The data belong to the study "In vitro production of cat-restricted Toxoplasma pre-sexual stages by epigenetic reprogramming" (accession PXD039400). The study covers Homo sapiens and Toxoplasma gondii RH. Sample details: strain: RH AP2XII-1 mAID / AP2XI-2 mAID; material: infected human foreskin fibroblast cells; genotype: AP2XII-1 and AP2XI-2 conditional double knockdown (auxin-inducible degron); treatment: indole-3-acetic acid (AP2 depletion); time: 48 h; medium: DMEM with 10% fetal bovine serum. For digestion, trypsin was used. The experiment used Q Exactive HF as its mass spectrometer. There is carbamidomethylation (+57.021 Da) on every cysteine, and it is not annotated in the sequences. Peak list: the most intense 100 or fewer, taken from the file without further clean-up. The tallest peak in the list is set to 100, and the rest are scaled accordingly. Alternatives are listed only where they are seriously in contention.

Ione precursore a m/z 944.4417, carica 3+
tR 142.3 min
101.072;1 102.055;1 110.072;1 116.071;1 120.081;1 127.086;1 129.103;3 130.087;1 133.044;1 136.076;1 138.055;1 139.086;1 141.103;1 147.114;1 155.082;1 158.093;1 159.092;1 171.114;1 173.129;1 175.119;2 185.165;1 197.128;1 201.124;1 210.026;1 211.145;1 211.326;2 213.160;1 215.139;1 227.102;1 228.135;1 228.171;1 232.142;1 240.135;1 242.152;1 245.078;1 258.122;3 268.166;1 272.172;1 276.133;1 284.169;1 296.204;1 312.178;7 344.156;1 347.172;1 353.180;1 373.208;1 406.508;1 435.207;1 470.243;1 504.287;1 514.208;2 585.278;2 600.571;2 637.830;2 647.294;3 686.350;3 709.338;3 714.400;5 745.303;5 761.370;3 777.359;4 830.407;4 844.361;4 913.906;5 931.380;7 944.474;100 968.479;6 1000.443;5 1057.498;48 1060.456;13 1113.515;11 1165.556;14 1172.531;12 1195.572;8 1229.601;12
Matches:
1. KVSVSEVSFDSHIEDIQWCGTDHR - probable, 90%
Explained intensity: 18%
Neutral mass: 2830.303 Da
Order not fixed by the main ion series: K1-V2, S3-S11, H12-D15, I16-Q17, G20-D22
Explained peaks: 101.072 = immonium Q | 102.055 = immonium E | 110.072 = immonium H | 120.081 = immonium F | 133.044 = immonium C(cam) | 158.093 = y1-NH3+ | 159.092 = immonium W | 175.119 = y1+ | 211.145 = b2-NH3+ | 228.171 = b2+ | 242.152 = b5-H2O++ | 312.178 = y2+ | 373.208 = int(VSVS) | 585.278 = y5+ | 745.303 = y6+ | 830.407 = b15++ | 931.380 = y7+ | 1165.556 = b11+ | 1172.531 = y9+